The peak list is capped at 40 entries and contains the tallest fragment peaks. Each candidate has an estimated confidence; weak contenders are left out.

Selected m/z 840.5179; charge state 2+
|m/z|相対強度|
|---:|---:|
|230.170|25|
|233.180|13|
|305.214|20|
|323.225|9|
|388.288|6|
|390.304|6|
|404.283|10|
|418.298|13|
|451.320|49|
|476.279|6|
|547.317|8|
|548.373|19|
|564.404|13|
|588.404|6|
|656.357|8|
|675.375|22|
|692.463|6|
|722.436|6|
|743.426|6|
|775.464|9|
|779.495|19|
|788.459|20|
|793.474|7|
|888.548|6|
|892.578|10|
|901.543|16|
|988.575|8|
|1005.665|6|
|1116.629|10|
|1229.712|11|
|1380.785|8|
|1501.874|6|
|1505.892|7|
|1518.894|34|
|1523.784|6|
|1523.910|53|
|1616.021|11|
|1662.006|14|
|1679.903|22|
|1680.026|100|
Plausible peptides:
- [+304.2071]-GNAQLLSQIK[+304.2071] - 0.99
PTMs: a TMTpro tag on the N-terminus and a TMTpro tag on K10
Formula: C62[13C]14H132N16[15N]4O21
Bonds covered: 8 of 9
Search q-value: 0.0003
Protein's organism: Python bivittatus
Observed mass: 1679.021 Da
Marked peaks: 305.214: whole tag, 451.320: y1, 476.279: b2, 547.317: b3, 564.404: y2, 675.375: b4, 692.463: y3, 779.495: y4, 788.459: b5, 892.578: y5, 901.543: b6, 988.575: b7, 1005.665: y6, 1116.629: b8, 1229.712: b9, 1680.026: precursor

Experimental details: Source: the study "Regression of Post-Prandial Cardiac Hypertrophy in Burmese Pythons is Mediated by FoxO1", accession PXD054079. Species of origin: Python bivittatus. The study asks how post-prandial cardiac hypertrophy in Burmese pythons regresses during fasting after a meal. Python ventricular tissue from several feeding timepoints (2 pythons per timepoint, 2 preparations per ventricle) was profiled by TMT-based proteomics alongside transcriptomics, and FoxO1 function was tested in cultured cardiomyocytes treated with post-fed python plasma. Sample conditions: material: heart ventricle tissue; mixed: pooled feeding timepoints (TMT multiplex). enzyme=trypsin. The instrument used was Q Exactive HF-X. Where isotope peaks gave a fragment's charge, it was converted to its singly charged m/z.